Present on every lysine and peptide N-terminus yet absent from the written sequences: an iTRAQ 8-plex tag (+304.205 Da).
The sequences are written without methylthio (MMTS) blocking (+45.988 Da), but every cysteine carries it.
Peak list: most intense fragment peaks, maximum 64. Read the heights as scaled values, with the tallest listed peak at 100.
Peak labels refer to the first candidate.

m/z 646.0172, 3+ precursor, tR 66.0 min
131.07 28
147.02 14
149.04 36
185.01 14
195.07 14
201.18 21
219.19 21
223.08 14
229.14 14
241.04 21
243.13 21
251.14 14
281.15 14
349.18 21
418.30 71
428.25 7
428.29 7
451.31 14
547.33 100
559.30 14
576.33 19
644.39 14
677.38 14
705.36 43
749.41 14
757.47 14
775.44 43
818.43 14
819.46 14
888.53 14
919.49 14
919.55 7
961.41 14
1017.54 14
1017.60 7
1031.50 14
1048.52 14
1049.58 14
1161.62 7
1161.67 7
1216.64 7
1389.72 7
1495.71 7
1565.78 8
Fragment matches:
349.18	y3
418.30	b1
547.33	b2
644.39	b3
705.36	y6
775.44	b4
818.43	y7
888.53	b5
919.49	y8
1031.50	y9-NH3
1048.52	y9
1161.62	y10
1389.72	y12
Proposed sequence: IEPMLETLENLSSR 99%
Calculated monoisotopic mass: 1935.0290 Da
Error: +0.4 ppm
Share of listed intensity explained: 45%
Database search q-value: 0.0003
Protein match: Microtubule-actin cross-linking factor 1, isoforms 6/7 (MACF1, O94854)
Protein positions: 2027-2040
Organism: Homo sapiens

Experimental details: This sample is of Homo sapiens origin. Sample conditions: strain: Calu-3; material: cells. The enzyme used for digestion was trypsin. The instrument used was TripleTOF 5600.